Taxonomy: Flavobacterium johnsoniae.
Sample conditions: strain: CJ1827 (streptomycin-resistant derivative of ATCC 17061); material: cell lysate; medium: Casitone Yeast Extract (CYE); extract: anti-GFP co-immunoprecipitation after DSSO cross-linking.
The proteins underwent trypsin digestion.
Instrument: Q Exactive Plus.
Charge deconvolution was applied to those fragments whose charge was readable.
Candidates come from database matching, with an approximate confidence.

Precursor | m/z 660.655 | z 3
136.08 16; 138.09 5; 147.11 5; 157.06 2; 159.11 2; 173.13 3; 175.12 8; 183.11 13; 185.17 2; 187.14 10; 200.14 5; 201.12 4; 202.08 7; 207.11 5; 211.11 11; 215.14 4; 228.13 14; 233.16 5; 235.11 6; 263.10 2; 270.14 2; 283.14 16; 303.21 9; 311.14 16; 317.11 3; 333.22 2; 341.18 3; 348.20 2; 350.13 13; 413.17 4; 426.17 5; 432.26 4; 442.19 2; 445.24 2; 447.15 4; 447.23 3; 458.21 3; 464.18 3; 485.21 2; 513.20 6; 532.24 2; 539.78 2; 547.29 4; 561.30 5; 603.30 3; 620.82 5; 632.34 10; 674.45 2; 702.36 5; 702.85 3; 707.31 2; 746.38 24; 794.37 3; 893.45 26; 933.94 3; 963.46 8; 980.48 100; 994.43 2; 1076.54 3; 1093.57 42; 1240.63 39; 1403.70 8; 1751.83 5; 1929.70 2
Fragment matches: y8 980.48, y9 1093.57, y10 1240.63, y7 893.45, y6 746.38, imm(Y) 136.08, int FY-CO 283.14, int FY 311.14, b2 228.13, int IS-H2O 183.11, int SDF 350.13, b2-NH3 211.11, y5 632.34, y2 303.21, y1 175.12, y11 1403.70, y8-NH3 963.46, int NS 202.08, int SDFY 513.20, int SF 235.11, y11^2 702.36, int DFY 426.17, a2 200.14, int SF-CO 207.11, y10^2 620.82, y4 561.30, int IS 201.12, y9^2 547.29, y3 432.26, b4-NH3 413.17, y9-NH3 1076.54, int NSD 317.11, y15^2 933.94, y7^2 447.23, int NSDF 464.18, int FYF 458.21, int IS-CO 173.13, int DF 263.10
Suggested sequence: LNSDFYFISFNAEEKR
Probability correct: 99%
Modifications: none
Share of listed intensity explained: 86%
Backbone bonds with an ion: 13 of 15
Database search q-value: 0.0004
Source protein: Thioredoxin-related protein (SAMN05444388_108105, A0A1M5RE31)
Residues: 69-84
Precursor neutral mass: 1978.943 Da